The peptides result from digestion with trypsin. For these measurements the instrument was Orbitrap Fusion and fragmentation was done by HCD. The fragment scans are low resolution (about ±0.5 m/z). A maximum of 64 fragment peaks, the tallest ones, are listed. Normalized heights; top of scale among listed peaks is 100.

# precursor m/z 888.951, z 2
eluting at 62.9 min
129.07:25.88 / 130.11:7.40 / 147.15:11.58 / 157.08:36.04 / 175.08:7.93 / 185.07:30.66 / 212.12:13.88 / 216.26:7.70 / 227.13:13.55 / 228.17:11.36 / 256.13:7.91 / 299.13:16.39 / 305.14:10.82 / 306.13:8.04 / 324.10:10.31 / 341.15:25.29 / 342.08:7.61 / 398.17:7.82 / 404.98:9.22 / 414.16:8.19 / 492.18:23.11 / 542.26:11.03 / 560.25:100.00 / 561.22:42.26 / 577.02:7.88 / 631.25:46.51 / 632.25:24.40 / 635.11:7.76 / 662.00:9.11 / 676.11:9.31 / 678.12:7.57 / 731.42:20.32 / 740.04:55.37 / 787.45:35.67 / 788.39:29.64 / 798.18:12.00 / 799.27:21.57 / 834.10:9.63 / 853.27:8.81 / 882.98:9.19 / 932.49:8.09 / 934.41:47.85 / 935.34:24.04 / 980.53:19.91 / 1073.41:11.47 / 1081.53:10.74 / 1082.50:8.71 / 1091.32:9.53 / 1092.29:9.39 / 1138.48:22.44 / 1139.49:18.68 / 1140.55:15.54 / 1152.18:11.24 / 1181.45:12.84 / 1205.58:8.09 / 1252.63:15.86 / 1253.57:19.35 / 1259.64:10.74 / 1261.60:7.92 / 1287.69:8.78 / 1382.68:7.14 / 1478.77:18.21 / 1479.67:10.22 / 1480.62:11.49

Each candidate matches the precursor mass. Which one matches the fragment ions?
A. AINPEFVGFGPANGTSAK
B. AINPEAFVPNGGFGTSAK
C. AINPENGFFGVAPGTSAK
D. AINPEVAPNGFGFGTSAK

Candidate C, AINPENGFFGVAPGTSAK. Matched b and y ion counts: 9 for A, 10 for B, 14 for C and 11 for D.

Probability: 99%
Ions assigned:
129.07: y1-H2O
147.15: y1
157.08: a2
185.07: b2
299.13: b3
305.14: y3
542.26: y6-H2O
560.25: y6
561.22: y6 isotope
631.25: y7
632.25: y7 isotope
740.04: y15++
787.45: y9
934.41: y10
935.34: y10 isotope
1081.53: y11
1082.50: y11 isotope
1138.48: y12
1139.49: y12 isotope
1252.63: y13
1478.77: y15
1479.67: y15 isotope